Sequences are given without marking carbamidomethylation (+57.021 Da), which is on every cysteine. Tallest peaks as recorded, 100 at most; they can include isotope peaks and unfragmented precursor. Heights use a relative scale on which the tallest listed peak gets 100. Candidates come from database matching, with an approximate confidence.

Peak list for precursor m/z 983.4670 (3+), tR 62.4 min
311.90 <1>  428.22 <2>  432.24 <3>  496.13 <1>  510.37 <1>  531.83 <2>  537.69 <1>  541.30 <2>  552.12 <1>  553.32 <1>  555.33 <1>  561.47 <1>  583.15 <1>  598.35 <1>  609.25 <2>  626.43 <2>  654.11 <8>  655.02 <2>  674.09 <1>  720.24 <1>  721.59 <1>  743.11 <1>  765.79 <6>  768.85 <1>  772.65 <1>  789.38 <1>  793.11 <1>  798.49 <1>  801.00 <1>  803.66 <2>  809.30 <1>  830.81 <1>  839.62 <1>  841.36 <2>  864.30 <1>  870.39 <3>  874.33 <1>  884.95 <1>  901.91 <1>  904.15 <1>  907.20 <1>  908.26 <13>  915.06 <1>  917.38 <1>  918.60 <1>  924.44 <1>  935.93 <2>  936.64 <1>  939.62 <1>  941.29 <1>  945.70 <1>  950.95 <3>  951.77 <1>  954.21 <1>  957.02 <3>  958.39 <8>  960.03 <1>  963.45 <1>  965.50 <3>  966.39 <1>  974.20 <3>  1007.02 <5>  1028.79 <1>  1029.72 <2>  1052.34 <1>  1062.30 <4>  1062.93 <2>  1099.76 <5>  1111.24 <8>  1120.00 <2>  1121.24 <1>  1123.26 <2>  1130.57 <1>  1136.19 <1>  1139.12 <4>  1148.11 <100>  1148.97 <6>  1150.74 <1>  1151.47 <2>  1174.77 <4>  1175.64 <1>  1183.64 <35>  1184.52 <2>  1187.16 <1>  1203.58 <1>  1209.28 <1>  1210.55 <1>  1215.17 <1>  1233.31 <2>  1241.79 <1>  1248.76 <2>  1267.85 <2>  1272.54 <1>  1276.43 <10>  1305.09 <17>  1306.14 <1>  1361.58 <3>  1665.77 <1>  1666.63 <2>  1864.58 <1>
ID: LLLGWAPGQPFSSCCPDTGKTQDEGAR
Estimated confidence: 0.90
Other contenders: none found
Calculated monoisotopic mass: 2947.3593 Da
Cleavages seen: 11 of 26
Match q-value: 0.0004
Protein match: 2-(3-amino-3-carboxypropyl)histidine synthase subunit 2 (DPH2, Q9BQC3)
Protein positions: 237-263
Protein's organism: Homo sapiens
What each peak is: 432.24 y(4), 531.83 y(10)^2+, 654.11 b(6), 655.02 b(6) 13C, 765.79 y(21)^3+, 841.36 y(15)^2+, 870.39 y(24)^3+, 908.26 y(25)^3+, 958.39 y(17)^2+, 1007.02 y(18)^2+, 1099.76 y(20)^2+, 1139.12 y(21)-18^2+, 1148.11 y(21)^2+, 1183.64 y(22)^2+, 1276.43 y(23)^2+, 1305.09 y(24)^2+, 1361.58 y(25)^2+

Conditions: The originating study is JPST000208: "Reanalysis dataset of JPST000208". The specimen is from Homo sapiens. Sample conditions: material: cultured cells; health: colorectal cancer; mixed cell lines: SW480 (non-metastatic) and SW620 (metastatic). Digestion: trypsin. Spectrometer: LTQ Orbitrap Velos. Low-resolution MS/MS; allow 0.5 m/z on fragment masses.